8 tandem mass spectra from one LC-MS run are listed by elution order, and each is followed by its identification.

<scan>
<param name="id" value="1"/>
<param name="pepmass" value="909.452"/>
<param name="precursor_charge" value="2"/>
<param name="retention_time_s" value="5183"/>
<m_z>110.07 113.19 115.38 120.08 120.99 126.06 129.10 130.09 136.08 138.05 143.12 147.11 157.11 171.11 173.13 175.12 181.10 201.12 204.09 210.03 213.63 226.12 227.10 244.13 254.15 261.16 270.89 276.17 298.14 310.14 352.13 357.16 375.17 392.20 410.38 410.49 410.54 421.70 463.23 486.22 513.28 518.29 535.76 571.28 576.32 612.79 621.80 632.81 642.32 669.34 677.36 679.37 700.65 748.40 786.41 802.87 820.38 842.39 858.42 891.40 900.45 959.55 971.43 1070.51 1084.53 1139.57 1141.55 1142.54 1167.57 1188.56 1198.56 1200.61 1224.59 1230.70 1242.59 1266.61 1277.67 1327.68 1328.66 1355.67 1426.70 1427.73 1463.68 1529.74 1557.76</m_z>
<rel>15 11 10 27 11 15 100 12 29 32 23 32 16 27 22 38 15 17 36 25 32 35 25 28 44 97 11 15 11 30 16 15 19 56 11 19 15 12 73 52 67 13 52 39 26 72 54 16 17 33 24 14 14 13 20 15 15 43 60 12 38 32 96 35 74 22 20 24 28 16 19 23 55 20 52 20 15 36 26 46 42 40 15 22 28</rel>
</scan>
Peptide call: RQIDEAEEVATIAMNK
Estimated probability: 99%
Modifications: none
Elemental formula: C75H128N22O28S
Intensity explained: 54%
Backbone bonds with an ion: 11 of 15
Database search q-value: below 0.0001
Order not shown by the fragments: R1-D4, A6-E7
Peaks accounted for: 129.10 [y1-H2O], 261.16 [y2], 971.43 [b8], 463.23 [y4], 612.79 [b11-H2O²⁺], 513.28 [b4], 392.20 [y3], 1224.59 [b11-H2O], 621.80 [b11²⁺], 1242.59 [b11], 535.76 [b9²⁺], 486.22 [b8²⁺], 1355.67 [b12], 842.39 [b7], 1426.70 [b13], 571.28 [b10²⁺], 900.45 [precursor-H2O²⁺], 1327.68 [a12], 1070.51 [b9], 669.34 [b12-H2O²⁺], 147.11 [y1], 1557.76 [b14], 244.13 [y2-NH3], 171.11 [internal-VA], 576.32 [y5], 677.36 [y6], 143.12 [internal-VA-CO], 1141.55 [b10], 375.17 [y3-NH3], 642.32 [b5], 748.40 [y7], 130.09 [y1-NH3]

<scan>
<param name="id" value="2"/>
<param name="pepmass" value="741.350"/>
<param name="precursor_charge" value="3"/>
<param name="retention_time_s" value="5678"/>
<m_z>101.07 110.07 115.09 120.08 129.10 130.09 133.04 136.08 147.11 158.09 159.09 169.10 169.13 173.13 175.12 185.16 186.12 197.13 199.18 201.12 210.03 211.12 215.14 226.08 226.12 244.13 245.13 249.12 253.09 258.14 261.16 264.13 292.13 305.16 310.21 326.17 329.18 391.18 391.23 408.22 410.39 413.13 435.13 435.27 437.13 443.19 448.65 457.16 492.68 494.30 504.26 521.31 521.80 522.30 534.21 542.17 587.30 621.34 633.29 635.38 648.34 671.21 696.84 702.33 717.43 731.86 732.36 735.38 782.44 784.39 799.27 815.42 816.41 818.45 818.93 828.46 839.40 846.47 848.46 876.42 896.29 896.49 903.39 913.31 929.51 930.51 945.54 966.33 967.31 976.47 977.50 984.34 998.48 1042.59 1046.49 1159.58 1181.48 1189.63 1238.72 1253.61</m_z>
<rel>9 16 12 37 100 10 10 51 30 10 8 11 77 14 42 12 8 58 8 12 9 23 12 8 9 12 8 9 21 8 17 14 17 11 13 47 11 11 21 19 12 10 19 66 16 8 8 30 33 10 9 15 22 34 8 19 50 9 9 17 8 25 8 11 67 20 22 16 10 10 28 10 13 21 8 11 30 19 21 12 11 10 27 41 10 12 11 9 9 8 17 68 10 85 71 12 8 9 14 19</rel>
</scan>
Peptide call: DHC[Carbamidomethyl]EEQNAPVPVEPVIFNK
Estimated probability: 90%
Modifications: carbamidomethylation on C3
Elemental formula: C97H148N26O32S
Intensity explained: 44%
Backbone bonds with an ion: 15 of 18
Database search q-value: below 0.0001
Order not shown by the fragments: D1-H2, P9-V10, P14-V15
Peaks accounted for: 129.10 [y1-H2O], 1042.59 [y9], 984.34 [b8], 717.43 [y6], 326.17 [internal-PVE], 913.31 [b7], 120.08 [immonium F], 492.68 [b8²⁺], 457.16 [b7²⁺], 147.11 [y1], 799.27 [b6], 671.21 [b5], 521.80 [y9²⁺], 253.09 [b2], 846.47 [y7], 408.22 [y3], 542.17 [b4], 261.16 [y2], 635.38 [internal-PVEPVI], 110.07 [immonium H], 521.31 [y4], 1238.72 [y11], 310.21 [internal-PVI], 244.13 [y2-NH3], 945.54 [y8], 896.29 [b7-NH3], 828.46 [y7-H2O], 133.04 [immonium C(cam)], 413.13 [b3], 130.09 [y1-NH3], 967.31 [b8-NH3], 101.07 [immonium Q], 966.33 [b8-H2O], 448.65 [b7-NH3²⁺], 976.47 [y17-H2O²⁺], 443.19 [internal-EQNA]
Further peaks fit a co-eluting peptide: ARFEELNADLFR, charge 2, m/z 740.88; its peaks: 175.12 [y1], 435.27 [y3], 633.29 [b5], 735.38 [y6], 848.46 [y7], 977.50 [y8], 1046.49 [b9], 1159.58 [b10], 1253.61 [y10]

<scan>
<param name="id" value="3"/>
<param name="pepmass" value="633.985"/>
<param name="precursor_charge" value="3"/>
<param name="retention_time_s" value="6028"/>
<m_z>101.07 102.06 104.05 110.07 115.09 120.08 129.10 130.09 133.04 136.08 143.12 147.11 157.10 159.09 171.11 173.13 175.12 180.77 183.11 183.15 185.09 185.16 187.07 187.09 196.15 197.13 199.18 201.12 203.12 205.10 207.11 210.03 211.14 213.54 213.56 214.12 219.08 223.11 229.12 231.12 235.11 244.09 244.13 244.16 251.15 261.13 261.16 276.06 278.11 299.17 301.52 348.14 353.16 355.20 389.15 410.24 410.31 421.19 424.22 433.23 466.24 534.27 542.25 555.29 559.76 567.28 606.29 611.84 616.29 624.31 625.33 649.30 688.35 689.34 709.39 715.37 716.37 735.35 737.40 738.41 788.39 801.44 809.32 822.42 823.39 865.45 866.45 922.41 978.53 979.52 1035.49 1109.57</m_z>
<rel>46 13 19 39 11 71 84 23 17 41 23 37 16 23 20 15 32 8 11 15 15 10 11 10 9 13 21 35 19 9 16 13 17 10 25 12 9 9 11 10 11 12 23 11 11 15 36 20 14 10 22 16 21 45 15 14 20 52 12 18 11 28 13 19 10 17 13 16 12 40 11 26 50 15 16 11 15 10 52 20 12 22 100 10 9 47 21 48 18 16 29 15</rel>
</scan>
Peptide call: SQHLTGIQLIC[Carbamidomethyl]DIC[Carbamidomethyl]GGK
Estimated probability: 99%
Modifications: carbamidomethylation on C11 and carbamidomethylation on C14
Elemental formula: C79H134N24O26S2
Intensity explained: 43%
Backbone bonds with an ion: 13 of 16
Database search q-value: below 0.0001
Order not shown by the fragments: S1-H3
Peaks accounted for: 809.32 [y7], 129.10 [y1-H2O], 737.40 [b7], 421.19 [y4], 922.41 [y8], 865.45 [b8], 101.07 [immonium Q], 624.31 [b6], 110.07 [immonium H], 147.11 [y1], 261.16 [y3], 1035.49 [y9], 534.27 [y5], 649.30 [y6], 244.13 [y3-NH3], 130.09 [y1-NH3], 353.16 [b3], 978.53 [b9], 433.23 [b8²⁺], 567.28 [b5], 133.04 [immonium C(cam)], 389.15 [internal-IC[Carbamidomethyl]D], 606.29 [b6-H2O], 424.22 [b8-H2O²⁺], 466.24 [b4], 299.17 [internal-GIQ]

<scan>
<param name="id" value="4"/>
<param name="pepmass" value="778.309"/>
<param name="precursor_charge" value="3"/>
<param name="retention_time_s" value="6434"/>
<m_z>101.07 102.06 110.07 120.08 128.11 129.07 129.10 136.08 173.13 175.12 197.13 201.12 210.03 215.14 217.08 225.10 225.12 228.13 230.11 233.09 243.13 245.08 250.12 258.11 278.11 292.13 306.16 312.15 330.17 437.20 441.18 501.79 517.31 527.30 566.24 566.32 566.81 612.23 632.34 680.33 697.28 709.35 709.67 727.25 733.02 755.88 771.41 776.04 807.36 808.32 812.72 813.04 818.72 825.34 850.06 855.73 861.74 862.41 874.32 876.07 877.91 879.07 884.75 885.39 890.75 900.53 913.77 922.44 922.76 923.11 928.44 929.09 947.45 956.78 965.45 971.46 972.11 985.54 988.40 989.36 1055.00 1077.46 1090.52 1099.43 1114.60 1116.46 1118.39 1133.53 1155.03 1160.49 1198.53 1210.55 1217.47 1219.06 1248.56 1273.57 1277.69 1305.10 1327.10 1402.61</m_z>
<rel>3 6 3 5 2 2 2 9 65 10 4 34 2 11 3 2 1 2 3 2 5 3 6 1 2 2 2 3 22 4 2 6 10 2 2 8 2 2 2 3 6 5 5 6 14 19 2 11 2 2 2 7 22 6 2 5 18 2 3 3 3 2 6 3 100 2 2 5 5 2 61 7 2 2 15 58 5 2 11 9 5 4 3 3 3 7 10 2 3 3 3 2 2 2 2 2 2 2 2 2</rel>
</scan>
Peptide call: HSEEEDFDEVQYQMEMMR
Estimated probability: 90%
Modifications: none
Elemental formula: C96H141N25O37S3
Intensity explained: 15%
Backbone bonds with an ion: 14 of 17
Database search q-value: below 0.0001
Order not shown by the fragments: H1-S2
Peaks accounted for: 988.40 [y7], 175.12 [y1], 1118.39 [b9], 989.36 [b8], 136.08 [immonium Y], 1116.46 [y8], 727.25 [b6], 102.06 [immonium E], 697.28 [y5], 825.34 [y6], 120.08 [immonium F], 437.20 [y3], 874.32 [b7], 1099.43 [y8-NH3], 101.07 [immonium Q], 110.07 [immonium H], 1217.47 [b10], 808.32 [y6-NH3], 566.24 [y4], 225.10 [b2], 612.23 [b5], 233.09 [b4-H2O²⁺], 306.16 [y2]

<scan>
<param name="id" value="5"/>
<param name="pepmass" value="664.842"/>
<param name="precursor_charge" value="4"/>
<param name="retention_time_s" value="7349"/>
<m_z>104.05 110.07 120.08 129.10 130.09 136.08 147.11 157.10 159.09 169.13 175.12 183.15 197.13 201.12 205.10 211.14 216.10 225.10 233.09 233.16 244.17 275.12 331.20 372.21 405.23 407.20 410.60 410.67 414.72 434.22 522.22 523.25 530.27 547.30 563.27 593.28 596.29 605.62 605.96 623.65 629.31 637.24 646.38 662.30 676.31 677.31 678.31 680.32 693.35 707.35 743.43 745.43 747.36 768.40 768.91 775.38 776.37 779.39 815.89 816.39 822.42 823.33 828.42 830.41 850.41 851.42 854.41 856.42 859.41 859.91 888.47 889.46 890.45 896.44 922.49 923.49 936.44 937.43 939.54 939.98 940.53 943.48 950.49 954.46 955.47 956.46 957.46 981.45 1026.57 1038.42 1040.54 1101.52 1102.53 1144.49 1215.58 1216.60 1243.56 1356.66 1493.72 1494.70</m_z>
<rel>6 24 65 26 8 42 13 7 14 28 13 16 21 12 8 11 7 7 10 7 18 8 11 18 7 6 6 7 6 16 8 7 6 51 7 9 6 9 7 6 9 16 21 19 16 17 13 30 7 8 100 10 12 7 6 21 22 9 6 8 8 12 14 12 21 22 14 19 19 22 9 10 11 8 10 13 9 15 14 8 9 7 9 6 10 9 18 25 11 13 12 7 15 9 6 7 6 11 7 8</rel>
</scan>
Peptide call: RTFMGSVSDYVLHHSPVPVLVC[Carbamidomethyl]R
Estimated probability: 99%
Modifications: carbamidomethylation on C22
Elemental formula: C118H186N34O32S2
Intensity explained: 50%
Backbone bonds with an ion: 16 of 22
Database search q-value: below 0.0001
Order not shown by the fragments: R1-F3, M4-G5, S8-D9, Y10-V11, V21-C22
Peaks accounted for: 743.43 [y6], 120.08 [immonium F], 547.30 [y4], 136.08 [immonium Y], 680.32 [b6], 169.13 [internal-PV-CO], 981.45 [b9], 110.07 [immonium H], 859.91 [b15²⁺ isotope], 197.13 [internal-PV], 646.38 [y5], 850.41 [b15-H2O²⁺], 662.30 [b6-H2O], 859.41 [b15²⁺], 957.46 [b17²⁺], 372.21 [y6²⁺], 434.22 [y3], 939.54 [y8], 175.12 [y1], 747.36 [b13²⁺], 1026.57 [y9], 1356.66 [b12], 779.39 [b7], 605.62 [b16³⁺], 593.28 [b5], 275.12 [internal-HH], 816.39 [b14²⁺ isotope], 225.10 [internal-HS], 405.23 [b3], 1493.72 [b13], 104.05 [immonium M], 815.89 [b14²⁺], 1243.56 [b11], 1215.58 [a11], 530.27 [y4-NH3]

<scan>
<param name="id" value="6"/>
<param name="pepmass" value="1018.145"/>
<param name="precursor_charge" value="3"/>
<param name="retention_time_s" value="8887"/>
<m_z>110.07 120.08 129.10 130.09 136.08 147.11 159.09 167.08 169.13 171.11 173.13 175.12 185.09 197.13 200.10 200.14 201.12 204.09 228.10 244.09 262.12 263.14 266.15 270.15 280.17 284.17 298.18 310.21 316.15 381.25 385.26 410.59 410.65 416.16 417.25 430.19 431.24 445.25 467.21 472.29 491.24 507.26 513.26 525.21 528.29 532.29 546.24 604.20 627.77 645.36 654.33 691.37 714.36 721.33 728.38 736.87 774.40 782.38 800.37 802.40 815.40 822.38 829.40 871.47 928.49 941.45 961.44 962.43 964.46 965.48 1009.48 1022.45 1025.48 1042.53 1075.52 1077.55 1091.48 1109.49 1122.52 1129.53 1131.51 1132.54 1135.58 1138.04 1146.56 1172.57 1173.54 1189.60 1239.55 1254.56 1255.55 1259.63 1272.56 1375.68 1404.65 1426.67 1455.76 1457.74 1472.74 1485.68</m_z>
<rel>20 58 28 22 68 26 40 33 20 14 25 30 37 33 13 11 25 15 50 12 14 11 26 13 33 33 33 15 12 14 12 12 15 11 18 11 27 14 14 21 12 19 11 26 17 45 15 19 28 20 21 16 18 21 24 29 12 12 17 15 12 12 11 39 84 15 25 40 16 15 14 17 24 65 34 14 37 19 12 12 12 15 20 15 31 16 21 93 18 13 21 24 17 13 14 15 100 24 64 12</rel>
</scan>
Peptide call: GSTPSLFTWNDMNEPSVFNGPEITFHK
Estimated probability: 99%
Modifications: none
Elemental formula: C138H198N34O43S
Intensity explained: 39%
Backbone bonds with an ion: 15 of 26
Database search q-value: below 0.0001
Order not shown by the fragments: G1-S5, F7-T8, W9-E14, S16-V17
Peaks accounted for: 1189.60 [y10], 928.49 [y8], 1042.53 [y9], 1472.74 [y13], 120.08 [immonium F], 228.10 [b3-H2O], 532.29 [y4], 159.09 [immonium W], 871.47 [y7], 284.17 [y2], 736.87 [y13²⁺], 129.10 [y1-H2O], 431.24 [y3], 147.11 [y1], 1025.48 [y9-NH3], 728.38 [y13-NH3²⁺], 130.09 [y1-NH3], 1255.55 [y21²⁺], 1173.54 [y20-NH3²⁺], 645.36 [y5], 110.07 [immonium H], 1172.57 [y10-NH3], 1375.68 [y12], 774.40 [y6], 491.24 [internal-EITF], 1122.52 [y19-H2O²⁺], 1131.51 [y19²⁺], 513.26 [y9-NH3²⁺], 416.16 [internal-WND], 430.19 [b5]

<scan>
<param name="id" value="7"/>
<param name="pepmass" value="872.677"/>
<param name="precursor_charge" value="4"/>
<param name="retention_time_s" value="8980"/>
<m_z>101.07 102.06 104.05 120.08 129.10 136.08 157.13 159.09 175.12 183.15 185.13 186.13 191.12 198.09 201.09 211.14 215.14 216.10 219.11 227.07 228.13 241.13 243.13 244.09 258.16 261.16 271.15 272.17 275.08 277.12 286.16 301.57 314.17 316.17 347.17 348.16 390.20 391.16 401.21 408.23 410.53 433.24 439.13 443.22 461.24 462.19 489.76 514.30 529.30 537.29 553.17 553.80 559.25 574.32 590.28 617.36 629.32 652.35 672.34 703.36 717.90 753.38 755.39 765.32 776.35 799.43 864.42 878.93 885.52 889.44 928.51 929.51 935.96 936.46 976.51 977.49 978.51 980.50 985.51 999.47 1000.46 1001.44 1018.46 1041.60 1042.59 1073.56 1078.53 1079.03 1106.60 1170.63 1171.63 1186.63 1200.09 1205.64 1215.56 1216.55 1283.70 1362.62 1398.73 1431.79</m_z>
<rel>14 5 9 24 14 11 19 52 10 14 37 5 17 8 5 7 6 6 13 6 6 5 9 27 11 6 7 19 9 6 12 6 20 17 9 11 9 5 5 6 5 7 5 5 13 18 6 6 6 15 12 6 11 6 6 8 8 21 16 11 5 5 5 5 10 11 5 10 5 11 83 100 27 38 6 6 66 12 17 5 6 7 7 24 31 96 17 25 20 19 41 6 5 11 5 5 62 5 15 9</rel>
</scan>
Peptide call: ALMMSQNLEAGSVWVNC[Carbamidomethyl]YDIVKPQTPFGGFK
Estimated probability: 99%
Modifications: carbamidomethylation on C17
Elemental formula: C157H239N39O45S3
Intensity explained: 38%
Backbone bonds with an ion: 15 of 30
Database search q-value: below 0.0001
Order not shown by the fragments: A1-L2, M4-N7, G11-V13, C17-V21, P23-Q24, P26-F27, G28-K31
Peaks accounted for: 978.51 [y9], 159.09 [immonium W], 936.46 [y16²⁺ isotope], 185.13 [b2], 935.96 [y16²⁺], 1079.03 [y18²⁺ isotope], 120.08 [immonium F], 652.35 [y6], 1106.60 [y10], 314.17 [internal-LEA], 157.13 [a2], 316.17 [b3], 1078.53 [y18²⁺], 985.51 [y17²⁺], 101.07 [immonium Q], 129.10 [y1-H2O], 553.17 [internal-NC[Carbamidomethyl]YD], 136.08 [immonium Y], 889.44 [b8], 776.35 [b7], 878.93 [y15²⁺], 104.05 [immonium M], 198.09 [internal-AGS-H2O], 1018.46 [b9], 1001.44 [b9-NH3], 489.76 [y9²⁺], 216.10 [internal-AGS], 553.80 [y10²⁺], 976.51 [y17-H2O²⁺], 408.23 [y4], 1000.46 [b9-H2O], 439.13 [internal-C[Carbamidomethyl]YD], 1216.55 [b12-NH3], 1215.56 [b12-H2O], 753.38 [y7], 102.06 [immonium E], 864.42 [y8-NH3], 1200.09 [y21²⁺]

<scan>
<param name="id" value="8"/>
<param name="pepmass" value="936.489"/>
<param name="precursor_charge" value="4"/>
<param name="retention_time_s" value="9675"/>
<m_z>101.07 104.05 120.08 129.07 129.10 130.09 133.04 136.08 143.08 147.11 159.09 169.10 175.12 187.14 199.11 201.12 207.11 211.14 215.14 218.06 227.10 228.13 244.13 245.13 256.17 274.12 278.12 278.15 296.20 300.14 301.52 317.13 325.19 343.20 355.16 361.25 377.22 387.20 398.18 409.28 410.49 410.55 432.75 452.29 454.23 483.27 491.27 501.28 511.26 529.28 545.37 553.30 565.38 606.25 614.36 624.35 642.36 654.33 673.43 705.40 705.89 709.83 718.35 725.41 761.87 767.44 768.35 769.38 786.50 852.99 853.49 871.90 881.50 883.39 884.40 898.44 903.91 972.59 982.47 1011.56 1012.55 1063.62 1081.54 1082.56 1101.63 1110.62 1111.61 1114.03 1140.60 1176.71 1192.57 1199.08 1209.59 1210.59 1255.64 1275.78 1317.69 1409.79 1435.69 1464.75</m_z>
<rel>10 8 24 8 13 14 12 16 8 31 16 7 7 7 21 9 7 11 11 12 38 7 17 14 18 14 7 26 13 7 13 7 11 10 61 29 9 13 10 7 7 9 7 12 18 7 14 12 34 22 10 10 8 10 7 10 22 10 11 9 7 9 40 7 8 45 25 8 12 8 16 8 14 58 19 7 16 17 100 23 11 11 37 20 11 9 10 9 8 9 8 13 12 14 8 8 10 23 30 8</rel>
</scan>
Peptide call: AALSWILQQEIRPVVIVGC[Carbamidomethyl]SSPEQVVDNYNVMK
Estimated probability: 99%
Modifications: carbamidomethylation on C19
Elemental formula: C166H268N44O50S2
Intensity explained: 63%
Backbone bonds with an ion: 20 of 32
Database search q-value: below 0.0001
Order not shown by the fragments: L7-Q9, I11-R12, P13-V15, I16-S20, P22-E23, D27-N28
Peaks accounted for: 982.47 [y8], 355.16 [internal-PEQ], 883.39 [y7], 718.35 [y12²⁺], 227.10 [internal-PE], 1081.54 [y9], 511.26 [b5-H2O], 147.11 [y1], 1435.69 [y12], 278.15 [y2], 1011.56 [b9], 1409.79 [b12], 642.36 [b6], 529.28 [b5], 199.11 [internal-PE-CO], 256.17 [b3], 454.23 [internal-PEQV], 853.49 [b15²⁺ isotope], 159.09 [immonium W], 136.08 [immonium Y], 274.12 [internal-SW], 491.27 [y4], 130.09 [y1-NH3], 1210.59 [y10 isotope], 387.20 [internal-LSW], 129.10 [y1-H2O], 296.20 [internal-PVV], 452.29 [internal-RPVV], 133.04 [immonium C(cam)], 218.06 [internal-GC[Carbamidomethyl]], 501.28 [a5], 1209.59 [y10], 325.19 [b4-H2O], 624.35 [b6-H2O], 343.20 [b4], 101.07 [immonium Q], 654.33 [y5], 553.30 [internal-PEQVV], 705.40 [b12²⁺], 377.22 [y3], 709.83 [y12-NH3²⁺], 201.12 [internal-LS], 852.99 [b15²⁺], 1140.60 [b10], 761.87 [y13²⁺], 104.05 [immonium M], 1192.57 [y10-NH3], 143.08 [b2], 317.13 [internal-VGC[Carbamidomethyl]], 228.13 [internal-QV], 409.28 [internal-PVVI]

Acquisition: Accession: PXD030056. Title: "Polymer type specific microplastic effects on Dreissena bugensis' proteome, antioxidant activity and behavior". This one is from Dreissena rostriformis bugensis. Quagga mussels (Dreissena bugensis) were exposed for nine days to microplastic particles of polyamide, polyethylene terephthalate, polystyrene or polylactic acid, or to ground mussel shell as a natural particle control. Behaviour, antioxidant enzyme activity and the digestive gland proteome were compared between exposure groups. Experimental condition: material: digestive gland. The peptides come from proteins digested with trypsin. Acquisition was done on Q Exactive HF-X.